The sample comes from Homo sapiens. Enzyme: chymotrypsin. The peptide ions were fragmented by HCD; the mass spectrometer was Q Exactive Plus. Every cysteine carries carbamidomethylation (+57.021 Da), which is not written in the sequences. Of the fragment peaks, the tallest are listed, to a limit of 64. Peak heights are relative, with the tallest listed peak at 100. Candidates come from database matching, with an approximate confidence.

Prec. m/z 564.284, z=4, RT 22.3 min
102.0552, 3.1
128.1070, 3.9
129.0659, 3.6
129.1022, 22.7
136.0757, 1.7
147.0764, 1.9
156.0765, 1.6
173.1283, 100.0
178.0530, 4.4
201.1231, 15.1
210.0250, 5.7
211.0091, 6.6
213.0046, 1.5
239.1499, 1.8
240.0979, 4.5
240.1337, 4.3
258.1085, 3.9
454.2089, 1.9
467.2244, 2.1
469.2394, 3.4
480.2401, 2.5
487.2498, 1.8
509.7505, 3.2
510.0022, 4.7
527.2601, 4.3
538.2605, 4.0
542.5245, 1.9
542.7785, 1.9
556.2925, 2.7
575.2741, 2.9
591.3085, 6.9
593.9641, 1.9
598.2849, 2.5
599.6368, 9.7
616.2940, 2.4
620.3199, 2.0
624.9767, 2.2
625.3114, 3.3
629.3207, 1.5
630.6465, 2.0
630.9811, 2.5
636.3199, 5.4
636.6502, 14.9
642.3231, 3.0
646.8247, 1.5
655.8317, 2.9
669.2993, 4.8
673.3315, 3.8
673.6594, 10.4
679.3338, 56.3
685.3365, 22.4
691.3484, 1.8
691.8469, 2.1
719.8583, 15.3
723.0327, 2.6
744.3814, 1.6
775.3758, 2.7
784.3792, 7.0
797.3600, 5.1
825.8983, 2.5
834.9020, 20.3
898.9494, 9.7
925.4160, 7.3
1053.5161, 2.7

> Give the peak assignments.
- 102.0552: imm(E)
- 129.0659: int GA
- 136.0757: imm(Y)
- 173.1283: a2
- 201.1231: b2
- 240.0979: int EQ-H2O
- 258.1085: int EQ
- 454.2089: y7-H2O++
- 467.2244: y3
- 480.2401: y12+++
- 487.2498: int EQKT
- 527.2601: y8++
- 538.2605: y4
- 542.5245: y18++++
- 542.7785: y18++++ iso1
- 591.3085: y9++
- 599.6368: y15+++
- 642.3231: y16+++
- 646.8247: y10-H2O++
- 655.8317: y10++
- 669.2993: y5
- 685.3365: y17+++
- 691.3484: y11++
- 691.8469: y11++ iso1
- 719.8583: y12++
- 723.0327: y18+++
- 775.3758: y13-H2O++
- 784.3792: y13++
- 797.3600: y6
- 825.8983: y14-H2O++
- 834.9020: y14++
- 898.9494: y15++
- 925.4160: y7
- 1053.5161: y8

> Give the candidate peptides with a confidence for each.
1) SIEQKTEGAEKKQQMAREY, 0.99